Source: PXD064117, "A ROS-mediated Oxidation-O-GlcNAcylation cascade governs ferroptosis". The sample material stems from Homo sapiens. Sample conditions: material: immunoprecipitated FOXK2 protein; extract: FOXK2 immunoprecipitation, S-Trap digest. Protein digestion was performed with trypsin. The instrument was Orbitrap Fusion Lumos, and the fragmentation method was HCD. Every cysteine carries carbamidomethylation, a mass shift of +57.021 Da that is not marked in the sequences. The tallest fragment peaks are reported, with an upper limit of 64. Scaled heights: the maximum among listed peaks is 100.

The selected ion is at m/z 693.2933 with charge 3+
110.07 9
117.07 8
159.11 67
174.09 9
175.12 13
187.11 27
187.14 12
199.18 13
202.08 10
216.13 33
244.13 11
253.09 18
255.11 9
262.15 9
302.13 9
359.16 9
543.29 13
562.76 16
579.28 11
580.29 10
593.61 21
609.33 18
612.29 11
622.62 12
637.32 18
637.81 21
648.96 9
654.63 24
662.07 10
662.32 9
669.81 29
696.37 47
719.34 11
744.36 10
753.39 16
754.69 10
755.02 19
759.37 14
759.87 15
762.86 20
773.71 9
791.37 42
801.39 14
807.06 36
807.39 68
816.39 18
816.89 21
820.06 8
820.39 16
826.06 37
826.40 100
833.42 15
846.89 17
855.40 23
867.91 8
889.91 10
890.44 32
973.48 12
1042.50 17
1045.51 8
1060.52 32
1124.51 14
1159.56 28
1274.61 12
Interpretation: NSS[+79.9663]QGSVDVSM[+15.9949]GHSSFISR
Confidence: 0.95
Alternative assignments: none
Calculated monoisotopic mass: 2076.8572 Da; Precursor mass error: +0.4 ppm; Bond coverage: 14 of 18; From protein: Forkhead box protein K2 (FOXK2, Q01167); Species: Homo sapiens; Precursor neutral mass: 2076.858 Da; Order not shown by the fragments: N1-S2, S10-M11, S15-I17
Peak annotations: 175.12 y1, 262.15 y2, 609.33 y5, 696.37 y6, 833.42 y7, 890.44 y8, 1124.51 y10, 562.76 y10^2, 612.29 y11^2, 669.81 y12^2, 719.34 y13^2, 762.86 y14^2, 791.37 y15^2, 855.40 y16^2, 202.08 b2, 816.39 y7-NH3, 973.48 y9-CH4SO, 1060.52 y10-CH4SO, 580.29 y11-CH4SO^2, 1274.61 y12-CH4SO, 759.37 y15-CH4SO^2, 846.89 y16-NH3^2, 889.91 y17-H3PO4^2, 174.09 a2, 244.13 int(GSV), 302.13 int(SVD), 359.16 int(GSVD), 110.07 H immonium, 759.87 y15-CH4SO^2 13C